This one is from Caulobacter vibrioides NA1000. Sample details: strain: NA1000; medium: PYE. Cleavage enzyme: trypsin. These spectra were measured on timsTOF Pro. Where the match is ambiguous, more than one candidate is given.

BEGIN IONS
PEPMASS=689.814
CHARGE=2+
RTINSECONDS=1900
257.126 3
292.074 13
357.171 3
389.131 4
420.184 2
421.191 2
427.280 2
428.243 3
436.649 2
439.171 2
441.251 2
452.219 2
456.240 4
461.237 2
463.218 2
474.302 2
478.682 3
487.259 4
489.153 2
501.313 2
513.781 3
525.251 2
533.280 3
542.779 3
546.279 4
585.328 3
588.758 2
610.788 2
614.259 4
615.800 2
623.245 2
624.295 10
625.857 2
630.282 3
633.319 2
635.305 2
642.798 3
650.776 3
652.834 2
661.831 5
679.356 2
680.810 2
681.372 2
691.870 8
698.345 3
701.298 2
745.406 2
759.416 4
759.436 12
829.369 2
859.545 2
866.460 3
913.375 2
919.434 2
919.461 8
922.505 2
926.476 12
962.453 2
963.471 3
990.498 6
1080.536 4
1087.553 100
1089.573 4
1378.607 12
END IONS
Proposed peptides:
1) MC(cam)PAC(cam)GDLSLVR (almost certain)
Chemical formula: C55H95N17O18S3; Explained intensity: 49%; Backbone bonds with an ion: 6 of 11; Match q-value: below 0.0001; Source protein: Vitamin B12-dependent ribonucleotide reductase (CCNA_01966, A0A0H3C970); Organism: Caulobacter vibrioides; Neutral mass: 1377.613 Da; Stretches of unproven order: G6-L8, S9-R12
Peak annotations:
- 474.302: y4
- 759.436: y7
- 919.461: y8
- 990.498: y9
- 1087.553: y10
- 624.295: y11++
- 292.074: b2
- 389.131: b3
- 680.810: parent-H2O++
- 614.259: int. PAC(cam)GDL